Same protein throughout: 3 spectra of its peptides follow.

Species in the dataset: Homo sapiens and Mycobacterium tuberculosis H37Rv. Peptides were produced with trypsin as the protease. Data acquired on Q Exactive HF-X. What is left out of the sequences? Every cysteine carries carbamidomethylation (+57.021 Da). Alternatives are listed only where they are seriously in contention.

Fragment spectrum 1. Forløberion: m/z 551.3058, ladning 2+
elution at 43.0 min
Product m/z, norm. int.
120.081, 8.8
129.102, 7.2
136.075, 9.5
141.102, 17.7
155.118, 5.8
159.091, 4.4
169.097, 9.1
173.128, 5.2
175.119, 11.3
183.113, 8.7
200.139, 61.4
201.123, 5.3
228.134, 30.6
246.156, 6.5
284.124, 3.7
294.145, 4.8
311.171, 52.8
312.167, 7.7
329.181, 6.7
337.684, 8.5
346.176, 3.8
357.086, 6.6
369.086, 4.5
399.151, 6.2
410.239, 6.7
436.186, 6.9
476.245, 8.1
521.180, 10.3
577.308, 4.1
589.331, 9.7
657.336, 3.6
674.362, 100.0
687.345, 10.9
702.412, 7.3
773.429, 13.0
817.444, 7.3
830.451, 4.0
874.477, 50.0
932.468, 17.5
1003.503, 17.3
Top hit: NITVPFTPGR
Estimated probability: 99%
Fragment annotation:
mz,ion
674.36,y6
200.14,a2
311.17,b3-18
874.48,y8
228.13,b2
175.12,y1
120.08,imm(F)
183.11,internal TV-18
337.68,y6^2
312.17,y3-17
329.18,b3
410.24,b4-18
201.12,internal TV
173.13,internal TV-28
577.31,y5
346.18,internal PFT
657.34,y6-17

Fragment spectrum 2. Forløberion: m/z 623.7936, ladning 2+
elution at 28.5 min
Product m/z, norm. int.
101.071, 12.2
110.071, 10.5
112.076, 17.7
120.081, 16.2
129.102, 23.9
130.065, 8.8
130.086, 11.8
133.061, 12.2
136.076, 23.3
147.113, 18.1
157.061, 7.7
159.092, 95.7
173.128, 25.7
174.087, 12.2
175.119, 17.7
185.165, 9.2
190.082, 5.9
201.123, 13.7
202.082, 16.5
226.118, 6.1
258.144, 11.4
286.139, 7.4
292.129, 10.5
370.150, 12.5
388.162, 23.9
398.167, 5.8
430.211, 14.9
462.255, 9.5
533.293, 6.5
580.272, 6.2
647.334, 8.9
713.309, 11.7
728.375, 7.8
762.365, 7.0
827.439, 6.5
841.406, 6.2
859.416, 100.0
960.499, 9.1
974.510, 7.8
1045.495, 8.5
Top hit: NSWPDNASLDK
Estimated probability: 90%
Fragment annotation:
mz,ion
859.42,y8
159.09,imm(W)
173.13,internal SL-28
129.10,y1-18
388.16,b3
147.11,y1
202.08,b2
430.21,y8^2
201.12,internal SL
370.15,b3-18
174.09,a2
130.09,y1-17
258.14,y5-18^2
462.26,y4
647.33,y6
1045.50,y9
762.37,y7
533.29,y5
841.41,y8-18
398.17,internal PDNA

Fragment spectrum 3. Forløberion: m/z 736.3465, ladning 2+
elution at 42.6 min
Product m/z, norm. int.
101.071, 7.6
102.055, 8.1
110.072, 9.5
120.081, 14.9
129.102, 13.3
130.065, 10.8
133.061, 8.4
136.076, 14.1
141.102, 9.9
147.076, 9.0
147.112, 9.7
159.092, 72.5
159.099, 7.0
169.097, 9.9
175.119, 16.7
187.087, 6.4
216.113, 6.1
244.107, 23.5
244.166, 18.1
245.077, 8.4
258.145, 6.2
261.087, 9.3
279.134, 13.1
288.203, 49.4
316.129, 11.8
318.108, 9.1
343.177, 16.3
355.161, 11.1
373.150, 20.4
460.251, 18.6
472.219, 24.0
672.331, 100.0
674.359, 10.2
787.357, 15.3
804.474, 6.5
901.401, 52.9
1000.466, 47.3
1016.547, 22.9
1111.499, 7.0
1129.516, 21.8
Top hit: VGWEVNDPDGDLR
Estimated probability: 99%
Fragment annotation:
mz,ion
672.33,y6
159.09,imm(W)
901.40,y8
288.20,y2
1000.47,y9
472.22,b4
244.11,internal GW
1129.52,y10
373.15,internal GWE
460.25,y4
175.12,y1
343.18,b3
787.36,y7
129.10,a2
316.13,internal WE
102.06,imm(E)
1111.50,y10-18
216.11,internal GW-28

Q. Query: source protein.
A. Catalase-peroxidase (katG, P9WIE5, Mycobacterium tuberculosis).

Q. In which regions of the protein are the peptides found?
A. NSWPDNASLDK (133-143), VGWEVNDPDGDLR (503-515), NITVPFTPGR (562-571).

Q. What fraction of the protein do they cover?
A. 34 of its 740 residues (5%).